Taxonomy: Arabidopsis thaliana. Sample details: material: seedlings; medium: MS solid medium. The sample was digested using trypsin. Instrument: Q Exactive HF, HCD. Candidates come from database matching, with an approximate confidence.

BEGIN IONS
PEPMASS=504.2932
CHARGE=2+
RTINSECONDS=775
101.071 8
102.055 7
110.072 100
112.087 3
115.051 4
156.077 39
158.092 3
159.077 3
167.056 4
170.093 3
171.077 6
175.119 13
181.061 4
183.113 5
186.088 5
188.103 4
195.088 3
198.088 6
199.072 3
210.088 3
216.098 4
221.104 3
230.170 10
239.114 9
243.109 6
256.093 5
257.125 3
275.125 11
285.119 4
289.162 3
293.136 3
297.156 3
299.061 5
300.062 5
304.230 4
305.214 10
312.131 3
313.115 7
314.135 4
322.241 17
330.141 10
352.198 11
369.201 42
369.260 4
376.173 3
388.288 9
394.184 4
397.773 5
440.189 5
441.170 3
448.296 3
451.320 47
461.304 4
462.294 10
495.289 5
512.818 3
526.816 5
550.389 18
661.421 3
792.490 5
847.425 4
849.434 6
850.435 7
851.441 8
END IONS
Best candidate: QSGGQVK[TMTpro] (confidence 0.95)
Mods: a TMTpro tag on K7 | Molecular formula: C36[13C]7H75N11[15N]2O14 | Theoretical neutral mass: 1006.5732 Da | Error: -1.3 ppm | Explained intensity: 27% | Bonds covered: 4 of 6 | Precursor neutral mass: 1006.572 Da
Labelled peaks: a1 = 101.071 | a2 = 188.103 | b2-H2O = 198.088 | b2-NH3 = 199.072 | b2 = 216.098 | GGQ internal = 243.109 | b3-NH3 = 256.093 | whole tag = 305.214 | b4-H2O = 312.131 | b4-NH3 = 313.115 | b4 = 330.141 | b5-H2O = 440.189 | b5-NH3 = 441.170 | y1 = 451.320 | precursor-H2O++ = 495.289 | y2 = 550.389 | y3-NH3 = 661.421 | y5 = 792.490